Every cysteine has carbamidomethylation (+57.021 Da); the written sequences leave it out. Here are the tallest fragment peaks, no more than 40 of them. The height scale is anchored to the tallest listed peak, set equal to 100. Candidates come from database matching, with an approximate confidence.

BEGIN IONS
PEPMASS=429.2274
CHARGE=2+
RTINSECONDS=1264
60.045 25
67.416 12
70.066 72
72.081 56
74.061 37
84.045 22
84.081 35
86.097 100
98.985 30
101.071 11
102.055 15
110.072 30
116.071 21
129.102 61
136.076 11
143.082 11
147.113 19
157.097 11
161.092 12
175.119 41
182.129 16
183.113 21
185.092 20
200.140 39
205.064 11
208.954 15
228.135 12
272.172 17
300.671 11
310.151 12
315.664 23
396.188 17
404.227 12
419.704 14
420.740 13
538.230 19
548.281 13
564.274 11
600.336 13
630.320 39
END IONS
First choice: QVPEASAR (strong)
Mods: none; Elemental formula: C35H60N12O13; Monoisotopic mass: 856.4403 Da; Explained intensity: 37%; Backbone bonds with an ion: 3 of 7; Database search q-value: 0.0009; Observed mass: 856.440 Da; Order taken from the database: Q1-V2, P3-E4, A5-A7
Peak labels:
* 175.119 = y1
* 404.227 = y4
* 630.320 = y6
* 315.664 = y6++
* 228.135 = b2
* 101.071 = a1
* 200.140 = a2
* 60.045 = imm S
* 70.066 = imm P
* 72.081 = imm V
* 84.045 = imm E-H2O
* 102.055 = imm E

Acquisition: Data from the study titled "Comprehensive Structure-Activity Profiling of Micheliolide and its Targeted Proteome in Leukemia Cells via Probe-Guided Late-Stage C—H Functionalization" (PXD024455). This one is from Homo sapiens. The protein sample was treated with trypsin for digestion. The measurements used Q Exactive Plus as the mass spectrometer and HCD for fragmentation.